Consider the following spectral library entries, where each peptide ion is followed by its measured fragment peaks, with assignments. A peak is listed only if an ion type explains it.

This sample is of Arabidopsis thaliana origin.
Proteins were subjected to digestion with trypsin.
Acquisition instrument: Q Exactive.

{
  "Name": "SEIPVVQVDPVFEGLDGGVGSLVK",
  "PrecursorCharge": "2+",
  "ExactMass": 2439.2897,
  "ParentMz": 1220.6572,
  "mz_values": [503.3120, 523.3240, 526.2856, 638.3519, 716.4337, 831.4494, 1001.5642, 1056.0656, 1130.6049, 1277.6699, 1473.8014, 1588.8260, 1687.8982, 1798.9347, 1815.9581],
  "intensity_values": [4, 5, 4, 8, 9, 4, 11, 12, 14, 16, 100, 68, 34, 27, 39],
  "label": ["y5", "internal PVVQV", "b5", "internal PVVQVD", "y8", "y9", "y11", "y21++", "y12", "y13", "y15", "y16", "y17", "y18-NH3", "y18"]
}
Conf.: 99%

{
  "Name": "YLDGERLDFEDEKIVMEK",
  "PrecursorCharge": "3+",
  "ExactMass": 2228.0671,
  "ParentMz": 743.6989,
  "mz_values": [407.1925, 496.2625, 506.2636, 619.3513, 634.3196, 689.3495, 734.3568, 747.4498, 853.4014, 862.4105, 876.4996, 911.9459, 919.4578, 945.4148, 962.4419, 967.9644, 976.9713, 991.5209, 1024.5084, 1033.5131, 1238.5677, 1353.6115, 1482.6470],
  "intensity_values": [11, 4, 10, 8, 5, 5, 4, 3, 4, 5, 6, 8, 26, 4, 26, 14, 100, 8, 9, 39, 9, 24, 14],
  "label": ["y3", "y8++", "y4", "y5", "y10++", "y17+++", "b6", "y6", "b14-H2O++", "b14++", "y7", "b15++", "y15++", "b8-NH3", "b8", "y16-H2O++", "y16++", "y8", "y17-H2O++", "y17++", "b10", "b11", "b12"]
}
Conf.: 99%